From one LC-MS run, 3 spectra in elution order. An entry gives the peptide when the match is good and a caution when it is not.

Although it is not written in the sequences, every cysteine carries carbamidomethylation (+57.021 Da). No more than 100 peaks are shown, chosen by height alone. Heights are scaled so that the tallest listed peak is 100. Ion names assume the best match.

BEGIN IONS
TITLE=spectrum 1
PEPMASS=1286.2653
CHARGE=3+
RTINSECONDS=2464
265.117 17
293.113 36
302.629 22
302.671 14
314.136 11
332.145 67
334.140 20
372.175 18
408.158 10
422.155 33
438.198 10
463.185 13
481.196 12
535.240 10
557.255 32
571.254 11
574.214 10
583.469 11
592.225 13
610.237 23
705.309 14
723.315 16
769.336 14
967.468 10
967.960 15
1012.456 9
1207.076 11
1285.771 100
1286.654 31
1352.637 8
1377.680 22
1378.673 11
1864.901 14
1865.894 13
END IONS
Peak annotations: y3 332.145, y5 557.255, y7 769.336, y17^2 967.468, b4 481.196, b5 610.237, b6 723.315, y3-H2O 314.136, b3-H2O 334.140, b4-H2O 463.185, b5-H2O 592.225, b6-H2O 705.309, internal TY 265.117, internal YE 293.113, internal EEL 372.175, internal YEE 422.155, internal PDPQ 438.198, internal YEEL 535.240
Assignment: STYEELVGSGPLDEDTDLPPGLKDWNKEPDPQPDT selected as M+2
Probability: 0.55

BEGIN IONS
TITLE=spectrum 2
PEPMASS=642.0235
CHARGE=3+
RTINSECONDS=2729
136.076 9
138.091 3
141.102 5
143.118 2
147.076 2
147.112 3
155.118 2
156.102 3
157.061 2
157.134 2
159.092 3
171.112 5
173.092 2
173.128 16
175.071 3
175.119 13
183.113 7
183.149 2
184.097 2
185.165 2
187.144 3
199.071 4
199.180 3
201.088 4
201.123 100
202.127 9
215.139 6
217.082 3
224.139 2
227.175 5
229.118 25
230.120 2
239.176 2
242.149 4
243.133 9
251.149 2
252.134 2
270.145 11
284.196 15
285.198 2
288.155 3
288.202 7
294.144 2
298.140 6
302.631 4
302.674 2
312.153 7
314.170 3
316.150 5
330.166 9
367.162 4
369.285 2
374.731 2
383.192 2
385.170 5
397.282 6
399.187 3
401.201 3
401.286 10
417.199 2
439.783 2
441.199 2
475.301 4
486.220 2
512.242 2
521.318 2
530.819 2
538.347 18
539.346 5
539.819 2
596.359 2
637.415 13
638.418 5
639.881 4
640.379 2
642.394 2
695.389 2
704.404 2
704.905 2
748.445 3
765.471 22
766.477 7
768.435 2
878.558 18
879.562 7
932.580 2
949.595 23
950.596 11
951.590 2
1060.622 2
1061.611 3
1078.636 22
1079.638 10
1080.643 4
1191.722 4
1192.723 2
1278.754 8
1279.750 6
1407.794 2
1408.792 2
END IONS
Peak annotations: y1 175.119, y2 288.202, y3 401.286, y4 538.347, y5 637.415, y6 765.471, y7 878.558, y7^2 439.783, y8 949.595, y8^2 475.301, y9 1078.636, y9^2 539.819, y10 1191.722, y10^2 596.359, y11 1278.754, y11^2 639.881, y12 1407.794, y12^2 704.404, b2 229.118, b3 316.150, y4-NH3 521.318, y6-NH3 748.445, y6-NH3^2 374.731, y9-H2O 1060.622, y9-NH3 1061.611, y9-H2O^2 530.819, y12-H2O^2 695.389, b3-H2O 298.140, b4-H2O 385.170, a2 201.123, a3 288.155, internal SS-CO 147.076, internal SS-H2O 157.061, internal EA-CO 173.092, internal SS 175.071, internal ES-H2O 199.071, internal LI-CO 199.180, internal EA 201.088, internal LE-CO 215.139, internal ES 217.082, internal LI 227.175, internal LQ 242.149, internal LE 243.133, internal HL 251.149, internal SLE-H2O 312.153, internal LEA 314.170, internal SLE 330.166, internal SLEA 401.201, internal SSLE 417.199, a2 13C 202.127, b2 13C 230.120, y4 13C 539.346, y5 13C 638.418, y11^2 13C 640.379, y12^2 13C 704.905, y6 13C 766.477, y7 13C 879.562, y8 13C 950.596, y9 13C 1079.638, y9 13C2 1080.643, y10 13C 1192.723, y11 13C 1279.750, y12 13C 1408.792
Assignment: DLSSLESLEALQVHLIR selected as M+1
Probability: 0.99
PTMs: none; Formula: C84H143N23O28; Intensity explained: 77%; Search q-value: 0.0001; Residues whose order the peaks leave open: D1-L2, S4-L5

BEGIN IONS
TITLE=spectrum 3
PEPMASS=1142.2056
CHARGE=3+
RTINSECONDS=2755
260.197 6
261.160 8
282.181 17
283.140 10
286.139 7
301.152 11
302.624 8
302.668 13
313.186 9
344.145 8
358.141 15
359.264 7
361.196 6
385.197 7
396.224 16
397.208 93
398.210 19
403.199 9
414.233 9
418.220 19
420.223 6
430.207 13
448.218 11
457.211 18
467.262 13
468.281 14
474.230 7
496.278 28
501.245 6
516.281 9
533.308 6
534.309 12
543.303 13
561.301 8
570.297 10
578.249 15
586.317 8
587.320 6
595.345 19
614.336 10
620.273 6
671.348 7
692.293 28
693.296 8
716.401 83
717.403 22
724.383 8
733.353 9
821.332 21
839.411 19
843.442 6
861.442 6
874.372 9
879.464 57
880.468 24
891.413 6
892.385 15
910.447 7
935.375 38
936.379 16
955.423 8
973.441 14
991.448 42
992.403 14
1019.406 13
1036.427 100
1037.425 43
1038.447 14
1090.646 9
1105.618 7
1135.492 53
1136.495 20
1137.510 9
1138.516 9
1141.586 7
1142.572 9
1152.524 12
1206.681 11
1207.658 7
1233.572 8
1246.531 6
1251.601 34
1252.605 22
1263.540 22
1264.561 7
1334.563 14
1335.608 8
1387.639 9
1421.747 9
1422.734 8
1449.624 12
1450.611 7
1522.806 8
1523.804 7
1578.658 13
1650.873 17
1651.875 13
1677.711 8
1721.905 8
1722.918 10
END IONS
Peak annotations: y2 361.196, y3 418.220, y4 578.249, y5 692.293, y6 821.332, y7 935.375, y8 1036.427, y9 1135.492, y10 1263.540, y12 1449.624, y13 1578.658, y14 1677.711, b2 261.160, b10 891.413, b13 1152.524, b14 1251.601, y8-NH3 1019.406, y10-NH3 1246.531, y27-NH3^2 1387.639, b14-H2O 1233.572, internal PLA 282.181, internal PTS 286.139, internal VED 344.145, internal PLAD 397.208, internal PLADV 496.278, internal PLADVV 595.345, internal PLAD 13C 398.210, y5 13C 693.296, y7 13C 936.379, y8 13C 1037.425, y9 13C 1136.495, b14 13C 1252.605
Assignment: FIPTSSGGGSGGFVPLADVVEDAQVTNENCGWR selected as M+1
Probability: 0.99
PTMs: only the fixed ones; Formula: C148H223N41O51S; Intensity explained: 46%; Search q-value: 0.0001; Residues whose order the peaks leave open: F1-I2, P3-S10, G11-F13, P15-V19, D22-A23, W32-R33

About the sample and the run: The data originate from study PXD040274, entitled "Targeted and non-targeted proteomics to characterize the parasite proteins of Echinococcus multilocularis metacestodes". The sample originates from Echinococcus multilocularis. Conditions of this sample: material: metacestode vesicle tissue; method: nanoLC C18, Q Exactive, data-dependent label-free. The peptides come from proteins digested with trypsin. Precursor fragmentation: HCD.